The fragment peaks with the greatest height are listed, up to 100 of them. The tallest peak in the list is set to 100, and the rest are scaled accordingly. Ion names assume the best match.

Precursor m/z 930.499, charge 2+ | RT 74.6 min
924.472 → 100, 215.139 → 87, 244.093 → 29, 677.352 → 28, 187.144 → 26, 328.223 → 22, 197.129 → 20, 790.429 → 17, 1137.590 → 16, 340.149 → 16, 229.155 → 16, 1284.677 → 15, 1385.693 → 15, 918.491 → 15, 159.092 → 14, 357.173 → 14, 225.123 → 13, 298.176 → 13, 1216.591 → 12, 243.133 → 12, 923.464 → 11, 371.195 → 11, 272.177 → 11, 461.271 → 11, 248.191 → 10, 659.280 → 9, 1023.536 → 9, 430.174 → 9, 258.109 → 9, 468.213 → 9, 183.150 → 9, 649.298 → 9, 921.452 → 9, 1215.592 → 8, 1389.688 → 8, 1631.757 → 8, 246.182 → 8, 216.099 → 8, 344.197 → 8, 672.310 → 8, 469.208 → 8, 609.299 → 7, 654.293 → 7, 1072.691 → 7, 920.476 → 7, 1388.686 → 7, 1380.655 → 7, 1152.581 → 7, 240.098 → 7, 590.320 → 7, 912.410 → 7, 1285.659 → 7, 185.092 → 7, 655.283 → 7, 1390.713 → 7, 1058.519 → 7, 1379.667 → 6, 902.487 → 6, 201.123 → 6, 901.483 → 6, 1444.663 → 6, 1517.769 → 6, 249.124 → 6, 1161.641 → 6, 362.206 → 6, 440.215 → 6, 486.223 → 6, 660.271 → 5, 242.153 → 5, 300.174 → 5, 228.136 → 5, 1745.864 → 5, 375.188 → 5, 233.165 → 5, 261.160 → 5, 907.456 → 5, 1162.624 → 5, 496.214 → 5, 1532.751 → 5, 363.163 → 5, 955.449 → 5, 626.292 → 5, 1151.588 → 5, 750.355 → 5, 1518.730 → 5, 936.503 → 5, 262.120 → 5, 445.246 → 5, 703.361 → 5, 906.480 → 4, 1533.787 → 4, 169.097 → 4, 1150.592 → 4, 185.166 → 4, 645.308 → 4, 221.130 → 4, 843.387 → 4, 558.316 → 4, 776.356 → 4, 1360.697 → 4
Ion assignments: [(187.144, "a2"), (197.129, "b2-H2O"), (215.139, "b2"), (248.191, "y2"), (328.223, "b3"), (344.197, "internal-LFT-H2O"), (362.206, "internal-LFT"), (906.480, "y9-H2O"), (907.456, "y9-NH3"), (918.491, "b8-H2O"), (924.472, "y9"), (936.503, "b8"), (1023.536, "y10"), (1137.590, "y11"), (1284.677, "y12"), (1385.693, "y13"), (1532.751, "y14")]
Best hit: TLLFTFNVPGSGNTYPK(+4)
Confidence in the match: very strong
Mods: a SILAC label on K17
Calculated monoisotopic mass: 1858.9767 Da

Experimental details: The sample derives from Homo sapiens. The sample: strain: HAP1; material: cells; dose: 5 µM; time: 4 hours; extract: diGly (ubiquitin remnant) peptide enrichment. Proteolysis: trypsin. MS instrument: Q Exactive Plus | fragmentation: HCD.